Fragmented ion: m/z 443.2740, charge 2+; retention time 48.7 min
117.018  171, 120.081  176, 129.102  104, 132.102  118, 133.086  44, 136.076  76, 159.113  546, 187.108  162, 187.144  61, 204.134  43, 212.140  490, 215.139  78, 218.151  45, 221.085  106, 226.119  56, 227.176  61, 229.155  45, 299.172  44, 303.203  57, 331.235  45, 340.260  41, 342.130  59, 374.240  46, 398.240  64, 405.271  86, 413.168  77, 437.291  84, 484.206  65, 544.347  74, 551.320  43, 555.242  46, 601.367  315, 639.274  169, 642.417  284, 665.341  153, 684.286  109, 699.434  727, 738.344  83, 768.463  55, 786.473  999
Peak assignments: y_2 218.151, y_3 331.235, y_6 642.417, y_7 699.434, y_8 786.473, b_2 187.108, y_1-18 129.102, y_8-18 768.463, b_3-18 226.119, a_2 159.113, int. TL-28 187.144, int. TL 215.139, int. LL 227.176
Proposed peptides:
1) VSGPTLLAK | 99%
Theoretical neutral mass: 884.5331 Da; Share of listed intensity explained: 53%; Bonds covered: 5 of 8; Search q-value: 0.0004; Species: Homo sapiens; Precursor neutral mass: 884.533 Da

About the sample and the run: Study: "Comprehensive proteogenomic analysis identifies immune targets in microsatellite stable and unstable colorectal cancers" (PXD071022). Sample origin: Homo sapiens. Sample details: material: primary tumor tissue (colon); clinical group: colorectal adenocarcinoma; extract: HLA class I peptides (W6/32 immunoprecipitation). The experiment did not involve protease digestion of the sample. For these measurements the instrument was Orbitrap Ascend.